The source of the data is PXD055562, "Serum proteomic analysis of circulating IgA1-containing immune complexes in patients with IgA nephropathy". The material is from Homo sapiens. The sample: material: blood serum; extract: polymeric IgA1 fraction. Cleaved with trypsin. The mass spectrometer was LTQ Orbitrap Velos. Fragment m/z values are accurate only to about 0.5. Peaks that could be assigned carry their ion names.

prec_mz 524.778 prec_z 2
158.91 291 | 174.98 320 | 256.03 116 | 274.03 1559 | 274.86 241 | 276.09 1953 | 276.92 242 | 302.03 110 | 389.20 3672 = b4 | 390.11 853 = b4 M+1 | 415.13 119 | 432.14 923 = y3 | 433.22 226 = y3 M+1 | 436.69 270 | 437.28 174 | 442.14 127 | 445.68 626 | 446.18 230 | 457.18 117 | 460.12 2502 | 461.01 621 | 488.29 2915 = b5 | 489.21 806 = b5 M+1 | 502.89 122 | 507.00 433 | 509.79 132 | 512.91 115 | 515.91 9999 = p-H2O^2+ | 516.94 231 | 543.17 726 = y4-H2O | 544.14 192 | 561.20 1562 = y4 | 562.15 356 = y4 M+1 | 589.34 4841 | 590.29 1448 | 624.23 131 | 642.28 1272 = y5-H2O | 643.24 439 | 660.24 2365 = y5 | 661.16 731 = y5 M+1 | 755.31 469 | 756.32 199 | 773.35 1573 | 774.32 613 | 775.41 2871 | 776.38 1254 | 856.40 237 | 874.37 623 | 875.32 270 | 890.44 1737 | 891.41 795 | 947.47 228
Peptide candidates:
- CALTVEKER [low]
- CATLVEKER [very low]